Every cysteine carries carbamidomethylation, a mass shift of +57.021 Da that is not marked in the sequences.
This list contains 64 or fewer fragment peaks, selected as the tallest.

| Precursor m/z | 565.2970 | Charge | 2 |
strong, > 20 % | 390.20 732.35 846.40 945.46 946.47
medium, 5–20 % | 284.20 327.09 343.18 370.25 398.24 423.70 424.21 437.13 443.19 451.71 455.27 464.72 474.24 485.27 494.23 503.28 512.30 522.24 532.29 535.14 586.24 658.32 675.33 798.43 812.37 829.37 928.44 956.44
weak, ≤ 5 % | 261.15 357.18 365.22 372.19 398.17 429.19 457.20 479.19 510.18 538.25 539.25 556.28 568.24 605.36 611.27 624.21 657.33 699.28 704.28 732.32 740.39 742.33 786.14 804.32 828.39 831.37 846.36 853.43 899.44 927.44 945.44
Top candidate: AIVNGGDIENK - near certain
Mods: none; Elemental formula: C47H80N14O18; Precursor error: +1.7 ppm; Matched intensity: 65%; Protein: SusC-like TonB-dependent receptor (Fjoh_2043, A5FI95); Location: 744-754; Organism: Flavobacterium johnsoniae; Measured neutral mass: 1128.579 Da; Residues the ladder does not order: A1-I2, G6-D7, N10-K11
Ion assignments: {"261.15": "y2", "284.20": "b3", "357.18": "internal IEN", "370.25": "a4", "372.19": "y3-H2O", "390.20": "y3", "398.24": "b4", "423.70": "y8(2+)", "455.27": "b5", "464.72": "y9-NH3(2+)", "485.27": "y4-H2O", "503.28": "y4", "657.33": "y6-H2O", "675.33": "y6", "732.35": "y7", "740.39": "b8", "828.39": "y8-H2O", "829.37": "y8-NH3", "846.40": "y8", "927.44": "y9-H2O", "928.44": "y9-NH3", "945.46": "y9", "946.47": "y9 13C"}

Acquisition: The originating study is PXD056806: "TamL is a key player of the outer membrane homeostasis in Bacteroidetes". Derived from Flavobacterium johnsoniae. Experimental condition: medium: CYE medium. Proteins were digested with trypsin. The mass spectrometer was timsTOF Pro.